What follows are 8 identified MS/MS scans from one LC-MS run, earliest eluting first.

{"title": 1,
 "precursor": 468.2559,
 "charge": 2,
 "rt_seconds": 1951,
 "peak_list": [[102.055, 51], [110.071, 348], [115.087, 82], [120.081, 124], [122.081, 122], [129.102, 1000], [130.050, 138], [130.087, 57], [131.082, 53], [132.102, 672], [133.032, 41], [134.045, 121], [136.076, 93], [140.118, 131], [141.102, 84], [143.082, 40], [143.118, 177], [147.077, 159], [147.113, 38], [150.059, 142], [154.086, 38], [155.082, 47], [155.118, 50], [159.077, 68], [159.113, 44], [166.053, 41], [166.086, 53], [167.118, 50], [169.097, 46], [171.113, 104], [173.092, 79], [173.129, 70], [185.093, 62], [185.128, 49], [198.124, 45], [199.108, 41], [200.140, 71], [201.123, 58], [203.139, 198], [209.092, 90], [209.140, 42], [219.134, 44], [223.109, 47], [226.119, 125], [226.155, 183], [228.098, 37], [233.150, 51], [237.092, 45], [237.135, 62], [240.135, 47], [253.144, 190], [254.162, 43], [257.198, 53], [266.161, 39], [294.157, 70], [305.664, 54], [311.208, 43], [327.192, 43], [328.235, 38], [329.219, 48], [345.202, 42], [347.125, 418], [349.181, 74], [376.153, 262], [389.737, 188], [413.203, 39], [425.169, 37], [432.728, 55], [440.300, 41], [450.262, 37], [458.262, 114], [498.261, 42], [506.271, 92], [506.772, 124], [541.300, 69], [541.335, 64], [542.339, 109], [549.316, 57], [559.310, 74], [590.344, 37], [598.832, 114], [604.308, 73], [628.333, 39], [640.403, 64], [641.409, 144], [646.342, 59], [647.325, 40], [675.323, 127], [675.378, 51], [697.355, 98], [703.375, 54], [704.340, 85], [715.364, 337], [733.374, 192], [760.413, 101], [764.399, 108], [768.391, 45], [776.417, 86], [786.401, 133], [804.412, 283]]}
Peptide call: KSLETSSAL
Probability: 0.99
Close rivals: none in contention
Formula: C39H70N10O16; Observed mass: 934.497 Da; Order taken from the database: K1-L3
Peak labels: 132.102 = y1 | 203.139 = y2 | 329.219 = b3 | 458.262 = b4 | 559.310 = b5 | 646.342 = b6 | 733.374 = b7 | 804.412 = b8 | 185.128 = y2-H2O | 198.124 = b2-H2O | 199.108 = b2-NH3 | 311.208 = b3-H2O | 541.300 = b5-H2O | 628.333 = b6-H2O | 715.364 = b7-H2O | 786.401 = b8-H2O | 776.417 = a8 | 102.055 = imm E

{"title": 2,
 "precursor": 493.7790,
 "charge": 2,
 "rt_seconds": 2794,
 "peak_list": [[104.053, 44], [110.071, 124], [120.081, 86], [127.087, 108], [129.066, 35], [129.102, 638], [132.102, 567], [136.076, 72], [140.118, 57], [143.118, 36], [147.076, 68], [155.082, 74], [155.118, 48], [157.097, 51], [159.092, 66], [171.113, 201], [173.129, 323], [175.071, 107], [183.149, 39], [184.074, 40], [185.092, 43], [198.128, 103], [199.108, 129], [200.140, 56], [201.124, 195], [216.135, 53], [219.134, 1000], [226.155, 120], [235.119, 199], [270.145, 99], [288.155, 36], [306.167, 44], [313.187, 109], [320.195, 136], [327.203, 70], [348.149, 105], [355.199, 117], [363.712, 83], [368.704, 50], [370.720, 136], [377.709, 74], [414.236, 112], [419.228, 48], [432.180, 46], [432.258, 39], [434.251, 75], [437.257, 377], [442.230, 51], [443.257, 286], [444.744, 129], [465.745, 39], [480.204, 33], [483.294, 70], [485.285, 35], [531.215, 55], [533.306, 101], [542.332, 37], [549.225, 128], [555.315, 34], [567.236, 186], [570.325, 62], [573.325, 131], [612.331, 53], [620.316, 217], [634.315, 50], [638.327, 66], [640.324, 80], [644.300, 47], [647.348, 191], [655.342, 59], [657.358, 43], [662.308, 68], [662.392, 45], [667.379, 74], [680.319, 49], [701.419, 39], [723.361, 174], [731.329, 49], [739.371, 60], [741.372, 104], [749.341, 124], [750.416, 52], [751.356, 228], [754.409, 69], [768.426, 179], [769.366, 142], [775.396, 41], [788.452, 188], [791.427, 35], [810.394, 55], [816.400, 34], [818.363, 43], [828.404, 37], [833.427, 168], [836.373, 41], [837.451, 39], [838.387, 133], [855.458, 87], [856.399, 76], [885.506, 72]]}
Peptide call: TPSKPSGLSL
Probability: 0.99
Close rivals: none in contention
Formula: C43H75N11O15; Observed mass: 985.543 Da; Order taken from the database: P5-G7
Peak labels: 132.102 = y1 | 219.134 = y2 | 573.325 = y6 | 701.419 = y7 | 788.452 = y8 | 885.506 = y9 | 443.257 = y9 2+ | 199.108 = b2 | 414.236 = b4 | 655.342 = b7 | 768.426 = b8 | 855.458 = b9 | 201.124 = y2-H2O | 555.315 = y6-H2O | 434.251 = y9-H2O 2+ | 750.416 = b8-H2O | 837.451 = b9-H2O | 419.228 = b9-H2O 2+ | 171.113 = a2 | 313.187 = int(PSK) | 355.199 = int(PSGL) | 442.230 = int(PSGLS)
Likely also present: HPMNSISSL (2+), giving 235.119 = b2 | 306.167 = y3 | 480.204 = b4 | 567.236 = b5 | 680.319 = b6

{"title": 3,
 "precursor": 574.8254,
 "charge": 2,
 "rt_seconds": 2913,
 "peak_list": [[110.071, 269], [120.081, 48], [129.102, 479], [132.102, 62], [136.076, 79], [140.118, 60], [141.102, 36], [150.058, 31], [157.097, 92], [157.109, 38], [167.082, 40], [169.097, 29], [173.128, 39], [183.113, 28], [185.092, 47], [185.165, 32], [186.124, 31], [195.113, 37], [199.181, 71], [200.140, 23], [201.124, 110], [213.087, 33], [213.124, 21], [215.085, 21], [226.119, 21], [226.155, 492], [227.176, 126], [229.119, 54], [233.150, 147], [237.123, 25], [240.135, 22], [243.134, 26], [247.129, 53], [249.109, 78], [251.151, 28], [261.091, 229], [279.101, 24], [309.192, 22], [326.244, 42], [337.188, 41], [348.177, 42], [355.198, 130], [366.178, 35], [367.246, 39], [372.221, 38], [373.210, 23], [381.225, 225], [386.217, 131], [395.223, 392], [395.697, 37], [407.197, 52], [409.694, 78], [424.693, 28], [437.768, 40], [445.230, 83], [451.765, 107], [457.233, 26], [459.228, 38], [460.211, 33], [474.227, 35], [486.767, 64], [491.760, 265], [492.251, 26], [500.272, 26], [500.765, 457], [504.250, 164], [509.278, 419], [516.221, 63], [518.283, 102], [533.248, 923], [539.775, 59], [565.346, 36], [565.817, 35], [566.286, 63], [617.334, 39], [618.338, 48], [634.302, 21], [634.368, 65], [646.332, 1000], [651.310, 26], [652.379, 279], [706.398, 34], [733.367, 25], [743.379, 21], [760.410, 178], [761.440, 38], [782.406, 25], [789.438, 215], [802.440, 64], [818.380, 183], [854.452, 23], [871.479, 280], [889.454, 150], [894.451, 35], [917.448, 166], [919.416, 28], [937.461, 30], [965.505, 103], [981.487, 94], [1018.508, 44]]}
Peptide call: RPLPTSHLDL
Probability: 0.99
Close rivals: none in contention
Formula: C51H85N15O15; Observed mass: 1147.636 Da; Order taken from the database: R1-L3, P4-T5
Peak labels: 132.102 = y1 | 247.129 = y2 | 782.406 = y7 | 367.246 = b3 | 565.346 = b5 | 652.379 = b6 | 789.438 = b7 | 395.223 = b7 2+ | 451.765 = b8 2+ | 509.278 = b9 2+ | 229.119 = y2-H2O | 634.368 = b6-H2O | 386.217 = b7-H2O 2+ | 500.272 = b9-H2O 2+ | 500.765 = b9-NH3 2+ | 761.440 = a7 | 565.817 = parent-H2O 2+ | 366.178 = int(HLD) | 651.310 = int(PTSHLD) | 110.071 = imm H

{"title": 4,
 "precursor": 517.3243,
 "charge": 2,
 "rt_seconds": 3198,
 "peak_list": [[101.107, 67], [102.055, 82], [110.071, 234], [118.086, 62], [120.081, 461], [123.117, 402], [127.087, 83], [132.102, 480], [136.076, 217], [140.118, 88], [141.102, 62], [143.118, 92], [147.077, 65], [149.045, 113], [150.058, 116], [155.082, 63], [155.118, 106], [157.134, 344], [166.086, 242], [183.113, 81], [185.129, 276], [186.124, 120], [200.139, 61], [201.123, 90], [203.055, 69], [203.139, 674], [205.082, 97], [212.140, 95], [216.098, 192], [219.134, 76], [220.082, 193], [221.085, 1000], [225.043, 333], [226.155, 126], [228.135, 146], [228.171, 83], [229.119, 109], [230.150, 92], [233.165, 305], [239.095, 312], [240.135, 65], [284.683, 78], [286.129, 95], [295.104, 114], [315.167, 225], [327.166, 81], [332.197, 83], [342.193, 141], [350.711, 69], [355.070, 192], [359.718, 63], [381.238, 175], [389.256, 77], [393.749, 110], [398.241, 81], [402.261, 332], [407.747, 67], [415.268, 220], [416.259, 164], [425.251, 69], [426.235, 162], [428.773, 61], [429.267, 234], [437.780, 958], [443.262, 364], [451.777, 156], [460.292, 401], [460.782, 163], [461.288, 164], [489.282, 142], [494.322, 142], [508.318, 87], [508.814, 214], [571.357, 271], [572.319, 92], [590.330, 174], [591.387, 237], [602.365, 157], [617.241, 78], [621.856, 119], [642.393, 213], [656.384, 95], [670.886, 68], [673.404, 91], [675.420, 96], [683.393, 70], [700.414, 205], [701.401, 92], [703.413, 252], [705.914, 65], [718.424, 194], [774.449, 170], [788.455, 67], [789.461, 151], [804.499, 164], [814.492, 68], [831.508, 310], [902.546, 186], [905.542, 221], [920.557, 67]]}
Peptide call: KTNVKFLAI
Probability: 0.99
Close rivals: none in contention
Formula: C49H84N12O12; Observed mass: 1032.634 Da; Order taken from the database: N3-V4
Peak labels: 132.102 = y1 | 203.139 = y2 | 591.387 = y5 | 804.499 = y7 | 905.542 = y8 | 230.150 = b2 | 443.262 = b4 | 571.357 = b5 | 718.424 = b6 | 359.718 = b6 2+ | 831.508 = b7 | 416.259 = b7 2+ | 902.546 = b8 | 451.777 = b8 2+ | 185.129 = y2-H2O | 212.140 = b2-H2O | 327.166 = b3-NH3 | 425.251 = b4-H2O | 426.235 = b4-NH3 | 700.414 = b6-H2O | 701.401 = b6-NH3 | 350.711 = b6-H2O 2+ | 407.747 = b7-NH3 2+ | 101.107 = a1 | 415.268 = a4 | 508.318 = parent-H2O 2+ | 508.814 = parent-NH3 2+ | 315.167 = int(TNV) | 332.197 = int(FLA) | 389.256 = int(KFL) | 460.292 = int(KFLA) | 489.282 = int(NVKF) | 120.081 = imm F

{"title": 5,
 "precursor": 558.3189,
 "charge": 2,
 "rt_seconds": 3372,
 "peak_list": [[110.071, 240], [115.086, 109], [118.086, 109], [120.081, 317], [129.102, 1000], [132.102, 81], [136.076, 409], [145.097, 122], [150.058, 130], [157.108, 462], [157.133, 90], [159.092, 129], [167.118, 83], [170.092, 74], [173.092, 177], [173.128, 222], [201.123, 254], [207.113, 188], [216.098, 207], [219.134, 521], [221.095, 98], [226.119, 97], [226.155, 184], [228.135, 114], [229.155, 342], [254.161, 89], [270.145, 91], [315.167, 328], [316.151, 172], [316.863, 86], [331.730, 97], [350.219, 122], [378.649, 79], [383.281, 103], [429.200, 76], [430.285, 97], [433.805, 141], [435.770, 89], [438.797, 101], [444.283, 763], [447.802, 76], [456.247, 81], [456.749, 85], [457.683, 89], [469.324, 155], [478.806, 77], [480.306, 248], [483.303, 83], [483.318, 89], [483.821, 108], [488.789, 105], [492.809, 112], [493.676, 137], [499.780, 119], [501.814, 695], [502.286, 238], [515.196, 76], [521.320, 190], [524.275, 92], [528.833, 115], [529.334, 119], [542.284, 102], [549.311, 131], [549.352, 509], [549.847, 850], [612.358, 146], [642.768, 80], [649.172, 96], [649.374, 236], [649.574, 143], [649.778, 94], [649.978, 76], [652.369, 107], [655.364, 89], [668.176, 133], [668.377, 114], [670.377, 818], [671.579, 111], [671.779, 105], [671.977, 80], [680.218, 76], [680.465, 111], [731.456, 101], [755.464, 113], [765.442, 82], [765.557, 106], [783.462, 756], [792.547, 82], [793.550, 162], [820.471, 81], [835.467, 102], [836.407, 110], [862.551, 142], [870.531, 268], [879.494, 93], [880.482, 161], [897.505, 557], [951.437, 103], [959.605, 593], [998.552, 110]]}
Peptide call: KPTETLLNTV
Probability: 0.99
Close rivals: none in contention
Formula: C49H86N12O17; Observed mass: 1114.623 Da; Order taken from the database: K1-P2, T3-E4, T5-L6
Peak labels: 118.086 = y1 | 219.134 = y2 | 226.155 = b2 | 456.247 = b4 | 670.377 = b6 | 783.462 = b7 | 897.505 = b8 | 998.552 = b9 | 499.780 = b9 2+ | 201.123 = y2-H2O | 315.167 = y3-H2O | 316.151 = y3-NH3 | 270.145 = b5-H2O 2+ | 652.369 = b6-H2O | 879.494 = b8-H2O | 880.482 = b8-NH3 | 755.464 = a7 | 549.311 = parent-H2O 2+ | 429.200 = int(PTET) | 542.284 = int(PTETL) | 655.364 = int(PTETLL)

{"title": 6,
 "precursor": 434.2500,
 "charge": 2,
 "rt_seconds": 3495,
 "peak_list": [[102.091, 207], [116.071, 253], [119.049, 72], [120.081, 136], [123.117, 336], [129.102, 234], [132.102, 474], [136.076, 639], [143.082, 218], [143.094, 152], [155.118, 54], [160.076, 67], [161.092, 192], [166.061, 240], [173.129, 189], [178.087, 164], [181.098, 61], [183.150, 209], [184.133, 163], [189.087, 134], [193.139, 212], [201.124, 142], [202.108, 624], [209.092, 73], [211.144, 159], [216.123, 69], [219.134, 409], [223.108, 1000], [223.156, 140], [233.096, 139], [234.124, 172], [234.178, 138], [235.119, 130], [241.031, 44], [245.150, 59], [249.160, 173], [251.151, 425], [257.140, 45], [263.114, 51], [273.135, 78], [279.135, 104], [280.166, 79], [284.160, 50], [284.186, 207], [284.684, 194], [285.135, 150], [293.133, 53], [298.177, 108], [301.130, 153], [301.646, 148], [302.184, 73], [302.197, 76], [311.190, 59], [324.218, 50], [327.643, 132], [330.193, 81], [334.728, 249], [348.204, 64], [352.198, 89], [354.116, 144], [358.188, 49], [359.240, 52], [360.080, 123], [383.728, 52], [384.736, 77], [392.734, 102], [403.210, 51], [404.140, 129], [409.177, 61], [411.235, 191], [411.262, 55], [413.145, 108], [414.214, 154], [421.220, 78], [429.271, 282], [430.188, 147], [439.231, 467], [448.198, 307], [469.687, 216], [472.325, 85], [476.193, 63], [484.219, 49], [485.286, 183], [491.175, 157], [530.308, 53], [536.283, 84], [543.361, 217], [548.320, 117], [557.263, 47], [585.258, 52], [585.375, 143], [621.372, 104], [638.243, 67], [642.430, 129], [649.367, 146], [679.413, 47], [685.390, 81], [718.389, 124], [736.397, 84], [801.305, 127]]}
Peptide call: STIHPLSL
Probability: 0.95
Close rivals: none in contention
Formula: C39H66N10O12; Observed mass: 866.485 Da; Order taken from the database: S1-T2, I3-H4
Peak labels: 132.102 = y1 | 219.134 = y2 | 429.271 = y4 | 679.413 = y6 | 189.087 = b2 | 439.231 = b4 | 536.283 = b5 | 649.367 = b6 | 736.397 = b7 | 201.124 = y2-H2O | 411.262 = y4-H2O | 548.320 = y5-H2O | 284.160 = b3-H2O | 421.220 = b4-H2O | 718.389 = b7-H2O | 161.092 = a2 | 411.235 = a4 | 621.372 = a6

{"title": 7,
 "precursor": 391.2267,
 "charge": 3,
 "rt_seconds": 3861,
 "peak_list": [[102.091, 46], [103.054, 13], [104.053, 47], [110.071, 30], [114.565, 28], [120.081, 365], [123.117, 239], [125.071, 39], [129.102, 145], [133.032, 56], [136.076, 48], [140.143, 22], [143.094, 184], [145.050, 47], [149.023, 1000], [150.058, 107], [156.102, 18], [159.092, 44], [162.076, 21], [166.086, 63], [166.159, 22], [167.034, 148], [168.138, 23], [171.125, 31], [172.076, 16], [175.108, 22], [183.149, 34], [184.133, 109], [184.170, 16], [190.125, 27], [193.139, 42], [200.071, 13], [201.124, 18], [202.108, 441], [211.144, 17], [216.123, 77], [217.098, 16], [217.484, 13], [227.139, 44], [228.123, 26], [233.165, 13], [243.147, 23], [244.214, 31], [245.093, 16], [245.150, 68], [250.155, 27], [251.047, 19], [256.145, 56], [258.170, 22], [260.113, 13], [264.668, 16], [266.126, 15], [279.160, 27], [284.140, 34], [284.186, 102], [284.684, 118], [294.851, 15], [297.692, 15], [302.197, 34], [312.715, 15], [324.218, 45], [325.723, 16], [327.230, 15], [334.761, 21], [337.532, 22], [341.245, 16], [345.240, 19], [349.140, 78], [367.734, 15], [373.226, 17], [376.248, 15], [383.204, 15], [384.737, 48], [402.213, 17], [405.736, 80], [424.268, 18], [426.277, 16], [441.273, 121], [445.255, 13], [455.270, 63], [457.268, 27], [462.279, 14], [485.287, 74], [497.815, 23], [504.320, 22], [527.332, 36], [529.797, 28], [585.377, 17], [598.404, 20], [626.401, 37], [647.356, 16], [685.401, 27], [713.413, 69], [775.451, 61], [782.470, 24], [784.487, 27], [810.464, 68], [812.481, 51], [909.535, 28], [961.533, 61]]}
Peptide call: LPWKRIEVM
Probability: 0.85
Close rivals: something unlisted, probability 0.15
Formula: C55H90N14O12S; Observed mass: 1170.658 Da; Order taken from the database: R5-E7
Peak labels: 150.058 = y1 | 647.356 = y5 | 775.451 = y6 | 961.533 = y7 | 529.797 = y8 2+ | 211.144 = b2 | 462.279 = b7 2+ | 183.149 = a2 | 104.053 = imm M | 159.092 = imm W

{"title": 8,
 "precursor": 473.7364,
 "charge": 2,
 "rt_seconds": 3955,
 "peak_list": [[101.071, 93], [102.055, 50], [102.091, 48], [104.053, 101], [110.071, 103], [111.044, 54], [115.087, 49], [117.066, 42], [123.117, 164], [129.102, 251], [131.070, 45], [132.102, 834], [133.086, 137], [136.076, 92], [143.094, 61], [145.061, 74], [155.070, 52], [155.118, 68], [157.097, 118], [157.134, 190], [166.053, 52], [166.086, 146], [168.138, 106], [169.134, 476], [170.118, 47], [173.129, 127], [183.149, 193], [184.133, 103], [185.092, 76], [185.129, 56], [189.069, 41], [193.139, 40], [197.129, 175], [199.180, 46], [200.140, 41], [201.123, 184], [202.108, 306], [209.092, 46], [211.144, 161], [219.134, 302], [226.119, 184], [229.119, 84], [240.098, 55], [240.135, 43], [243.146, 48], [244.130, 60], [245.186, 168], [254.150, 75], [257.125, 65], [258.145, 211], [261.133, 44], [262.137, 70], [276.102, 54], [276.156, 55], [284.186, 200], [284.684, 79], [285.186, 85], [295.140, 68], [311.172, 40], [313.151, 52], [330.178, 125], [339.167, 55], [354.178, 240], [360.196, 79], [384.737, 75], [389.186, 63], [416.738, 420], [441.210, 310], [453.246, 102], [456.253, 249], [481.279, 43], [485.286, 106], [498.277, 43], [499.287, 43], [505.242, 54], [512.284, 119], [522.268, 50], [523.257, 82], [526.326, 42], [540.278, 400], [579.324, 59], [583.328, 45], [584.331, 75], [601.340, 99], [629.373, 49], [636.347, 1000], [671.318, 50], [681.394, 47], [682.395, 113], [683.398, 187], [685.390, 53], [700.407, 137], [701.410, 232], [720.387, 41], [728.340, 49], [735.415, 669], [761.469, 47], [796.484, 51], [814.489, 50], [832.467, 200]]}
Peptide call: SPQQVMGSL
Probability: 0.99
Close rivals: none in contention
Formula: C39H67N11O14S; Observed mass: 945.458 Da; Order taken from the database: S1-P2
Peak labels: 132.102 = y1 | 219.134 = y2 | 276.156 = y3 | 185.092 = b2 | 313.151 = b3 | 441.210 = b4 | 540.278 = b5 | 671.318 = b6 | 728.340 = b7 | 201.123 = y2-H2O | 258.145 = y3-H2O | 389.186 = y4-H2O | 295.140 = b3-H2O | 522.268 = b5-H2O | 523.257 = b5-NH3 | 157.097 = a2 | 512.284 = a5 | 276.102 = int(MGS) | 354.178 = int(PQQ) | 453.246 = int(PQQV) | 101.071 = imm Q | 104.053 = imm M

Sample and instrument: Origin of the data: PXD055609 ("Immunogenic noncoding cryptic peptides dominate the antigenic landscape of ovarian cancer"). Sample species: Homo sapiens. The study asks whether HLA class I presents immunogenic cryptic peptides from noncoding genomic regions in ovarian cancer. HLA-I immunopeptidomics combined with RNA sequencing was applied to five metastatic ovarian tumors, and prioritized cryptic peptides were tested for stimulation of autologous CD8+ T cells. Sample conditions: clinical group: metastatic ovarian cancer; extract: HLA class I immunopeptidome. Keep in mind that nobody digested this sample with a protease before measuring it. Which instrument and fragmentation? Orbitrap Eclipse and HCD.